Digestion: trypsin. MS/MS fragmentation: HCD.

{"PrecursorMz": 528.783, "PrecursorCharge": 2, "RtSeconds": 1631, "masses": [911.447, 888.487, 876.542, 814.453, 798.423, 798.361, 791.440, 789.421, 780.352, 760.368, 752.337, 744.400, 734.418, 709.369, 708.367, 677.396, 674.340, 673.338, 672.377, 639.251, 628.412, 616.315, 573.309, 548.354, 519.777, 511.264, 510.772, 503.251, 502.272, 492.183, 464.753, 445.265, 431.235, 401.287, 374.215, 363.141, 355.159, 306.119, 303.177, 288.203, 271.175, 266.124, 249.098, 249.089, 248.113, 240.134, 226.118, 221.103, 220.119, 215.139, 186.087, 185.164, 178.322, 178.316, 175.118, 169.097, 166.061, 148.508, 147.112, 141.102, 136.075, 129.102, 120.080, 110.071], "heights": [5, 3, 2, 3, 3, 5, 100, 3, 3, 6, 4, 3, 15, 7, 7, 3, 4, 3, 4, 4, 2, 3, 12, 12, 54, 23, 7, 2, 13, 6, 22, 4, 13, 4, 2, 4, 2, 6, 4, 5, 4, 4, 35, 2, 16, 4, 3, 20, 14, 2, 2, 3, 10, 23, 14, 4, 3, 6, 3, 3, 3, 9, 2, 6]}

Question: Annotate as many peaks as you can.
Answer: {"H immonium": 110.071, "F immonium": 120.080, "y1": 175.118, "b2-H2O": 248.113, "b2-NH3": 249.098, "b2": 266.124, "y2-NH3": 271.175, "y2": 288.203, "b3-NH3": 306.119, "b4-NH3": 363.141, "y3": 401.287, "y8^2": 464.753, "b5-NH3": 492.183, "precursor-H2O^2": 519.777, "y4": 548.354, "b6-NH3": 639.251, "y5": 677.396, "y6": 734.418, "b7-NH3": 752.337, "y7": 791.440}

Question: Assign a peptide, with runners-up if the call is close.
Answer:
- QHGGEFILR, 99%

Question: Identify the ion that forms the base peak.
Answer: Peak m/z 791.440 -> y7: the last 7 residues (GGEFILR), charge 1+.

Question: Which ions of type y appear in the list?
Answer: y1, y2, y3, y4, y5, y6, y7 and y8.

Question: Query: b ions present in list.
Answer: b2.